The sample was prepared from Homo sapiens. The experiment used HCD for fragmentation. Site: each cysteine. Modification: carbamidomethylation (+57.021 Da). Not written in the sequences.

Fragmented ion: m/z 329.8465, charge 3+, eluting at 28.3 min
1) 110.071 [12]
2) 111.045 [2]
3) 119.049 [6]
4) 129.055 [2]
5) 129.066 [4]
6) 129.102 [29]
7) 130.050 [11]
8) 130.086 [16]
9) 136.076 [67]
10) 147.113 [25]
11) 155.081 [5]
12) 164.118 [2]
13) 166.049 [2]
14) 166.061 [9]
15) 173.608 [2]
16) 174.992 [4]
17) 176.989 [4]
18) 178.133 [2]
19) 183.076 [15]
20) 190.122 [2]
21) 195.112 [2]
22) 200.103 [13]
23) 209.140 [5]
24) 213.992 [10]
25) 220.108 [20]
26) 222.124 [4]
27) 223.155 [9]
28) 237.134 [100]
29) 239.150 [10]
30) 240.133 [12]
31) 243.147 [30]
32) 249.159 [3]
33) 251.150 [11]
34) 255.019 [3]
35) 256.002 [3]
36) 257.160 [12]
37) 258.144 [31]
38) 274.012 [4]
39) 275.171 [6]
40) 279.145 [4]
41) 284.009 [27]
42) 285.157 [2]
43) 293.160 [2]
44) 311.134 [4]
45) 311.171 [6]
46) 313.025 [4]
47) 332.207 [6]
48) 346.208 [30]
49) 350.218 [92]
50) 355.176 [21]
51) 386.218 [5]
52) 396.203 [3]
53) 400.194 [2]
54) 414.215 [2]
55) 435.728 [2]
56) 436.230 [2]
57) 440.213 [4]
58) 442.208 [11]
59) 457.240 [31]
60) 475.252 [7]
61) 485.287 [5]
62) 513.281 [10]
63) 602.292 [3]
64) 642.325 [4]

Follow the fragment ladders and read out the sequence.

The precursor ion at m/z 329.8465 carries charge 3+, so its neutral mass is 986.518 Da.

y series, read from the C-terminus, beginning at water plus a proton (19.018):
y1 147.113: +128.095 = K
y2 275.171: +128.058 = Q
y3 346.208: +71.037 = A
y4 475.252: +129.044 = E
Last y -> MH+ (whole peptide): 512.27 = unidentified residues

b fragments, read from the N-terminus, starting with one proton (1.007):
b2 237.134: +236.127 = maybe H + V; order not shown
b3 350.218: +113.084 = L/I
b4 513.281: +163.063 = Y
b5 642.325: +129.044 = E
The last b ion falls 327.19 short of MH+ minus water, which corresponds to unidentified residues

Together the steps give [236.127]LYEAQK, with each open stretch written as its mass. Any L could be I.

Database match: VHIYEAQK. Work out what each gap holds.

VH accounts for the 236.127 gap (calc. 236.127).
Its calculated mass is 986.519 Da, and the precursor gives 986.518.

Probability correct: 0.99
Fragment matches: 147.113: y1 +K | 275.171: y2 +Q | 346.208: y3 +A | 173.608: y3^2 | 475.252: y4 +E | 237.134: b2 +VH | 350.218: b3 +I | 513.281: b4 +Y | 642.325: b5 +E | 129.102: y1-H2O | 130.086: y1-NH3 | 257.160: y2-H2O | 258.144: y2-NH3 | 457.240: y4-H2O | 435.728: y7-H2O^2 | 332.207: b3-H2O | 209.140: a2 | 485.287: a4 | 200.103: internal-AQ | 223.155: internal-HI-CO | 251.150: internal-HI | 414.215: internal-HIY | 110.071: imm H | 136.076: imm Y